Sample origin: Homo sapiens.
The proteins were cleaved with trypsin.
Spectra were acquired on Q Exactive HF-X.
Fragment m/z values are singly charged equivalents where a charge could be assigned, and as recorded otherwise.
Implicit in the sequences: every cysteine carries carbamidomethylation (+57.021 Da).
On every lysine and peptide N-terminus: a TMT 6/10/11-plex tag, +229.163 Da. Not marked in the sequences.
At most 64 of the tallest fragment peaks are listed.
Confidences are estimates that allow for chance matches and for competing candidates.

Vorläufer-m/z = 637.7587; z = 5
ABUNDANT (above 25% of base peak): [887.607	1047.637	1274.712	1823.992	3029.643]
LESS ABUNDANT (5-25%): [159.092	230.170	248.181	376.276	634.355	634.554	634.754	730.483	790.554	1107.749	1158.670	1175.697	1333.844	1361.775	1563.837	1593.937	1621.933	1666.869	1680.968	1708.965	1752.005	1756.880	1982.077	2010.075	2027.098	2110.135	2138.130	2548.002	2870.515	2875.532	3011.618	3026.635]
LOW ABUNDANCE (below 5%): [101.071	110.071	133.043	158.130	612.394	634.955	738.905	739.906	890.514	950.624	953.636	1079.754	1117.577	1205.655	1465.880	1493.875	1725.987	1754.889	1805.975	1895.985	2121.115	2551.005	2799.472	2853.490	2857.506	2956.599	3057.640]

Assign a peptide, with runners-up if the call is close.
YKKPECQSDWQCPGKK
How sure: 99%

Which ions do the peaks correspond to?
y1+: 376.276
y3+: 790.554
y4+: 887.607
y5+: 1047.637
y6+: 1175.697
y7+: 1361.775
y8++: 738.905
y9+: 1563.837
b3+: 1107.749
b5+: 1333.844
b6+: 1493.875
b7+: 1621.933
b8+: 1708.965
b9+: 1823.992
b10+: 2010.075
b11+: 2138.130
y6-NH3+: 1158.670
b9-H2O+: 1805.975
b11-NH3+: 2121.115
a3+: 1079.754
a6+: 1465.880
a7+: 1593.937
a8+: 1680.968
a10+: 1982.077
a11+: 2110.135
p-NH3^5: 634.355
immonium Q: 101.071
immonium C(cam): 133.043
immonium W: 159.092
intact tag: 230.170
p-NH3^5 isotope: 634.554
p-NH3^5 2nd isotope: 634.754
p-NH3^5 3rd isotope: 634.955

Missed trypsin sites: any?
Count: 2. Location: after K2 and K15.

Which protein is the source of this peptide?
Antileukoproteinase (SLPI, P03973), residues 46 to 61.

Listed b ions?
b3, b5, b6, b7, b8, b9, b10 and b11.

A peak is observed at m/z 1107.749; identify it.
mz=1107.749; ion=b3+; description=the first 3 residues (YKK), charge 1+